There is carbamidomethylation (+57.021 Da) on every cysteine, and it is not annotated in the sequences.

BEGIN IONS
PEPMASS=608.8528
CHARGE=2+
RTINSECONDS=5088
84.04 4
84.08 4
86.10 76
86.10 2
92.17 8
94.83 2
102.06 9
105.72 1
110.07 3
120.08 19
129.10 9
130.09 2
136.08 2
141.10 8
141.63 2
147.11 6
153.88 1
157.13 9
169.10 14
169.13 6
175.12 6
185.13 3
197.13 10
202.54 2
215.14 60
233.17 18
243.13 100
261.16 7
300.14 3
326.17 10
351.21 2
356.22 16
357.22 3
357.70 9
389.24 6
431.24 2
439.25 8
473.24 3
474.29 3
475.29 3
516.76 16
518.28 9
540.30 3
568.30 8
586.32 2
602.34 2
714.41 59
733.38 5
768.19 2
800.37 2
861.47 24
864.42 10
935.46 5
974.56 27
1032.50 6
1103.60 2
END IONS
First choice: LELFPVELEK - probable, 90%
Mods: none
Formula: C58H93N11O17
Monoisotopic mass: 1215.6751 Da
Neutral mass: 1215.691 Da
Order not shown by the fragments: P5-V6, L8-E9
Fragment ions: Imm-E-H2O at 84.04; Imm-K-NH3 at 84.08; Imm-L/I at 86.10; Imm-E at 102.06; Imm-F at 120.08; y1-H2O at 129.10; y1-NH3 at 130.09; y1 at 147.11; int PV-CO at 169.13; int PV at 197.13; a2 at 215.14; int LF-CO at 233.17; b2 at 243.13; int LF at 261.16; int PVE at 326.17; b3 at 356.22; y6++ at 357.70; y3 at 389.24; y7++ at 431.24; int PVEL at 439.25; y4 at 518.28; int PVELE at 568.30; y6 at 714.41; y7 at 861.47; y8 at 974.56; y9 at 1103.60

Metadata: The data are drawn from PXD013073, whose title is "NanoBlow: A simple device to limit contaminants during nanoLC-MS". The analysed material came from Mus musculus. The sample: material: brain tryptic digest; dose: 100 ng peptide injected. Cleaved with trypsin. Mass spectrometer Q Exactive, fragmentation HCD.